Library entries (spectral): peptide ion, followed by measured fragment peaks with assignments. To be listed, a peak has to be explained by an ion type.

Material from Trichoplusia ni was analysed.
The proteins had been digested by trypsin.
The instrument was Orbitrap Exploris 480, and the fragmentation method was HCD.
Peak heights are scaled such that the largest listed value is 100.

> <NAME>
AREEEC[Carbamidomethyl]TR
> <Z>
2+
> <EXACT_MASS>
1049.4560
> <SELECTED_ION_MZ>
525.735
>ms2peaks
* 175.120 = 46 = y_1
* 211.121 = 56 = b_2-17
* 436.201 = 58 = y_3
* 565.241 = 51 = y_4
* 694.286 = 43 = y_5
* 775.310 = 37 = b_6
* 823.332 = 100 = y_6
$$$$
Match probability: 0.99

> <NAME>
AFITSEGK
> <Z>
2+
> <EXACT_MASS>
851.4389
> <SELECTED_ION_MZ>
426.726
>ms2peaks
* 120.082 = 100 = imm F
* 129.103 = 11 = y_1-18
* 130.087 = 3 = y_1-17
* 147.114 = 6 = y_1
* 161.093 = 1 = int TS-28
* 171.078 = 2 = int TS-18
* 186.125 = 6 = y_2-18
* 187.146 = 4 = int IT-28
* 189.089 = 3 = int TS
* 191.119 = 99 = a_2
* 197.129 = 2 = int IT-18
* 204.135 = 31 = y_2
* 215.141 = 6 = int IT
* 217.083 = 2 = int SE
* 219.114 = 33 = b_2
* 233.166 = 11 = int FI-28
* 261.161 = 2 = int FI
* 274.105 = 2 = int SEG
* 315.168 = 11 = y_3-18
* 333.179 = 11 = y_3
* 375.154 = 3 = int TSEG
* 402.200 = 3 = y_4-18
* 420.210 = 33 = y_4
* 503.250 = 5 = y_5-18
* 521.259 = 65 = y_5
* 616.334 = 5 = y_6-18
* 634.345 = 60 = y_6
* 781.409 = 6 = y_7
$$$$
Match probability: 0.99

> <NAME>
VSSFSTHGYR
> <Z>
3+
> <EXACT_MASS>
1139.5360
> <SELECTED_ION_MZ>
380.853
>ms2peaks
* 120.082 = 97 = imm F
* 147.078 = 18 = int SS-28
* 158.094 = 3 = y_1-17
* 159.114 = 26 = a_2
* 171.078 = 4 = int ST-18
* 175.073 = 13 = int SS
* 175.120 = 15 = y_1
* 187.109 = 14 = b_2
* 189.089 = 3 = int ST
* 195.089 = 4 = int HG
* 207.114 = 58 = int SF-28
* 217.099 = 3 = int SF-18
* 235.109 = 16 = int SF
* 239.116 = 3 = int TH
* 258.126 = 3 = y_4-17^2+
* 266.636 = 26 = y_4^2+
* 304.131 = 17 = int SSF-18
* 308.157 = 3 = y_5-18^2+
* 317.161 = 13 = y_5^2+
* 322.142 = 3 = int SSF
* 338.185 = 5 = y_2
* 351.672 = 5 = y_6-18^2+
* 360.677 = 24 = y_6^2+
* 395.206 = 44 = y_3
* 425.207 = 4 = y_7-18^2+
* 434.212 = 27 = y_7^2+
* 468.724 = 6 = y_8-18^2+
* 477.728 = 19 = y_8^2+
* 512.241 = 4 = y_9-18^2+
* 515.242 = 4 = y_4-17
* 521.244 = 22 = y_9^2+
* 532.266 = 45 = y_4
* 633.314 = 36 = y_5
* 702.339 = 4 = y_6-18
* 703.326 = 6 = y_6-17
* 720.347 = 100 = y_6
* 850.391 = 4 = y_7-17
* 867.416 = 24 = y_7
$$$$
Match probability: 0.99